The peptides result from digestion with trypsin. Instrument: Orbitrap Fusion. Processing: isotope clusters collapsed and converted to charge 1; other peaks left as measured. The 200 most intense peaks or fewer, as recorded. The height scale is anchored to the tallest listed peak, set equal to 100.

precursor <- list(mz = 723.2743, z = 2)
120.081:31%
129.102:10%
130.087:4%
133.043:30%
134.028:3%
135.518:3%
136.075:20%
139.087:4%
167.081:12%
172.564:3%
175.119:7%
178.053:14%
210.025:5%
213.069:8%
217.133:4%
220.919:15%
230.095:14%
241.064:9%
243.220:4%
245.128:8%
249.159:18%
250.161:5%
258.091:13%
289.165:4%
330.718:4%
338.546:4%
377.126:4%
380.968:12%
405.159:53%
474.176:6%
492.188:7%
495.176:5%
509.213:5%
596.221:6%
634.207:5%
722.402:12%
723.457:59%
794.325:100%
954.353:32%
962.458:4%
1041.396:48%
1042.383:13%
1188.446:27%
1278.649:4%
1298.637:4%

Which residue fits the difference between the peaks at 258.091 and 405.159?
The gap amounts to 147.068; the matching residue is phenylalanine (F) at residue mass 147.068.

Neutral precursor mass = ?
From (m/z − 1.00728) × 2 we get 1444.534 Da.

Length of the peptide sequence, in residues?
Its length is 11 residues.

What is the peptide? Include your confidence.
  C[Carbamidomethyl]PFSC[Carbamidomethyl]PTTC[Carbamidomethyl]C[Carbamidomethyl]R (99%)

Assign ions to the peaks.
* 794.325 = y6
* 405.159 = b3
* 1041.396 = y8
* 954.353 = y7
* 120.081 = imm(F)
* 133.043 = a1
* 1188.446 = y9
* 230.095 = a2
* 258.091 = b2
* 245.128 = int PF
* 175.119 = y1
* 492.188 = b4
* 474.176 = b4-H2O
* 596.221 = y4
* 634.207 = b5-H2O
* 495.176 = y3
* 217.133 = int PF-CO